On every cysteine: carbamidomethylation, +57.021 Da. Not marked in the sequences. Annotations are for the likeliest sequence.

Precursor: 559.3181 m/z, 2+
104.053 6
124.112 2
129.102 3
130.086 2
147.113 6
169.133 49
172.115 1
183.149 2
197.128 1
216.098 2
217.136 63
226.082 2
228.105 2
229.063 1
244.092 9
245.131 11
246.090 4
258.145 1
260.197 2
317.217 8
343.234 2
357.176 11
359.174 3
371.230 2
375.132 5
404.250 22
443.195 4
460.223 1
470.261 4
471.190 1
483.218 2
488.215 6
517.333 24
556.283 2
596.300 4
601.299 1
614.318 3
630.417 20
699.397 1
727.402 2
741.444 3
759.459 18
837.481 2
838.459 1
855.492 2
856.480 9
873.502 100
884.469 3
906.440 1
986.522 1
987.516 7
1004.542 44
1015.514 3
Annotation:
147.113 y1 +K
260.197 y2 +I
317.217 y3 +G
404.250 y4 +S
517.333 y5 +L
630.417 y6 +I
759.459 y7 +E
873.502 y8 +N
1004.542 y9 +M
245.131 b2 +IM
359.174 b3 +N
488.215 b4 +E
601.299 b5 +I
129.102 y1-H2O
130.086 y1-NH3
741.444 y7-H2O
371.230 y7-H2O++
855.492 y8-H2O
856.480 y8-NH3
987.516 y9-NH3
471.190 b4-NH3
217.136 a2
460.223 a4
216.098 int. NE-CO
226.082 int. NE-H2O
244.092 int. NE
246.090 int. MN
258.145 int. LSG
357.176 int. NEI
375.132 int. MNE
470.261 int. NEIL
104.053 imm(M)
Ranking:
- IMNEILSGIK 99%
Molecular formula: C49H88N12O15S
Error: +0.3 ppm
Bonds covered: 9 of 9
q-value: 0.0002
Neutral mass: 1116.622 Da

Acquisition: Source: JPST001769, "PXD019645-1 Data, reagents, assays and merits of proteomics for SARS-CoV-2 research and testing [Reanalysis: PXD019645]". The sample was digested using trypsin. Source instrument: Orbitrap Fusion Lumos.